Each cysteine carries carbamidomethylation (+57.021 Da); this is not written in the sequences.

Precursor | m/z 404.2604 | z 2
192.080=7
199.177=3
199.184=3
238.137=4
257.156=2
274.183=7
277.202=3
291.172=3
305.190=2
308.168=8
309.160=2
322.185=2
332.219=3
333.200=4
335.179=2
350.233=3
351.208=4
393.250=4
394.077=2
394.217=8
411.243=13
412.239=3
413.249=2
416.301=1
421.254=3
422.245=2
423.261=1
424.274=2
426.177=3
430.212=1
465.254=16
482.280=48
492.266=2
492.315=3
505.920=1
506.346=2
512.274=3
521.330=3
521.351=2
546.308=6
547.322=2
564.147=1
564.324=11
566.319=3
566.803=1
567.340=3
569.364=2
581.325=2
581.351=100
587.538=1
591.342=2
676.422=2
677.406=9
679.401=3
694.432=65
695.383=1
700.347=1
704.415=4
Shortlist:
* LLVAHVR, 0.99
Formula: C37H66N12O8; Calculated mass: 806.5127 Da; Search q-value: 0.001; Source protein: Polyunsaturated fatty acid 5-lipoxygenase (ALOX5, P09917); Taxon: Homo sapiens; Neutral mass: 806.506 Da; Order not fixed by the main ion series: V6-R7
Ion assignments: a2 = 199.177, y2-NH3 = 257.156, y2 = 274.183, internal-VAH = 308.168, y3-NH3 = 394.217, y3 = 411.243, internal-LVAH = 421.254, y4-NH3 = 465.254, y4 = 482.280, y5-NH3 = 564.324, y5 = 581.351, y6-NH3 = 677.406, y6 = 694.432

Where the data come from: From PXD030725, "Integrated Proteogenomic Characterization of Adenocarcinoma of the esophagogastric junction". Sampled organism(s): Homo sapiens. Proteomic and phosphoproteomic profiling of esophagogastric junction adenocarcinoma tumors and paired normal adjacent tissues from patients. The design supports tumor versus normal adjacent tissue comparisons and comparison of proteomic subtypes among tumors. Sample conditions: material: esophagogastric junction tissue. Peptides were produced with trypsin as the protease. Spectrometer: autoflex.